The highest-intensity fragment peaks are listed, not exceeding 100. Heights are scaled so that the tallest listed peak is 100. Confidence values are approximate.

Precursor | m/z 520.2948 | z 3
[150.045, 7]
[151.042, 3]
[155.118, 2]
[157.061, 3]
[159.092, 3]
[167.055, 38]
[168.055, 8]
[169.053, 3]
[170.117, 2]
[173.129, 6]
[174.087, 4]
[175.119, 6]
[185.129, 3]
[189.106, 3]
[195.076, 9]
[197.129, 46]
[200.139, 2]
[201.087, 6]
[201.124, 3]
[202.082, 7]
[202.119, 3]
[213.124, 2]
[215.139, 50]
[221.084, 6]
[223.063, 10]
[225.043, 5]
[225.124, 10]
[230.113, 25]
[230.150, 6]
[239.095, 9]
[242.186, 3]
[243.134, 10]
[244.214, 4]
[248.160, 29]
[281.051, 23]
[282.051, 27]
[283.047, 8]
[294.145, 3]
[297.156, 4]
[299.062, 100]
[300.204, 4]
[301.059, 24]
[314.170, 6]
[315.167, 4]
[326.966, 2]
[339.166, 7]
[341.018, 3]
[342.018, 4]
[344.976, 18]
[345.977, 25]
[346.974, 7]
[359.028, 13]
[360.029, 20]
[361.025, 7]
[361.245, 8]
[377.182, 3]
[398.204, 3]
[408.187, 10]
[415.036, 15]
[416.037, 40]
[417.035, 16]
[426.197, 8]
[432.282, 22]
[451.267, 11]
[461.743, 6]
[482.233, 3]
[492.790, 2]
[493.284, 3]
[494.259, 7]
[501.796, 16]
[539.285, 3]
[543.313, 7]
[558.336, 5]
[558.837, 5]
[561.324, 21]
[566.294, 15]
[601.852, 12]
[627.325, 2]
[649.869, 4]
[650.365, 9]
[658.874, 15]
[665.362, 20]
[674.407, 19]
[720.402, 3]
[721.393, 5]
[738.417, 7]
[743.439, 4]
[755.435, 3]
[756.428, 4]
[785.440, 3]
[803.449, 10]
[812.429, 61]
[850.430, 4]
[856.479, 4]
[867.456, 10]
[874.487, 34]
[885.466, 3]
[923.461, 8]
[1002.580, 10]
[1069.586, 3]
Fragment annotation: 248.160 y2 | 361.245 y3 | 432.282 y4 | 561.324 y5 | 674.407 y6 | 803.449 y7 | 874.487 y8 | 1002.580 y9 | 501.796 y9(2+) | 558.336 y10(2+) | 601.852 y11(2+) | 658.874 y12(2+) | 243.134 b2 | 756.428 b7 | 885.466 b8 | 230.150 y2-H2O | 543.313 y5-H2O | 785.440 y7-H2O | 856.479 y8-H2O | 492.790 y9-H2O(2+) | 493.284 y9-NH3(2+) | 649.869 y12-H2O(2+) | 650.365 y12-NH3(2+) | 225.124 b2-H2O | 339.166 b3-H2O | 426.197 b4-H2O | 539.285 b5-H2O | 738.417 b7-H2O | 867.456 b8-H2O | 215.139 a2 | 297.156 internal-LNS-H2O | 314.170 internal-AEL | 315.167 internal-LNS | 558.837 y10(2+) 13C
Leading candidate: ELNSLKAELEALTK - almost certain
Modifications: none
Formula: C68H119N17O24
Calculated monoisotopic mass: 1557.8614 Da
Precursor mass error: +0.8 ppm
Backbone bonds with an ion: 11 of 13
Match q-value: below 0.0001
Protein: Myosin heavy chain (EHI_110180, C4LU72)
Residues: 1336-1349
Order taken from the database: E1-L2, T13-K14

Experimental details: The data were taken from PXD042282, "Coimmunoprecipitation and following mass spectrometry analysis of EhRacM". Sampled organism(s): Entamoeba histolytica HM-1:IMSS. Sample conditions: strain: HM-1:IMSS; material: trophozoites; genotype: HA-EhRacM overexpression; treatment: DSP crosslinking; medium: BIS medium; extract: anti-HA co-immunoprecipitation eluate. Proteolysis was carried out with trypsin. Instrument of acquisition: Orbitrap Fusion Lumos.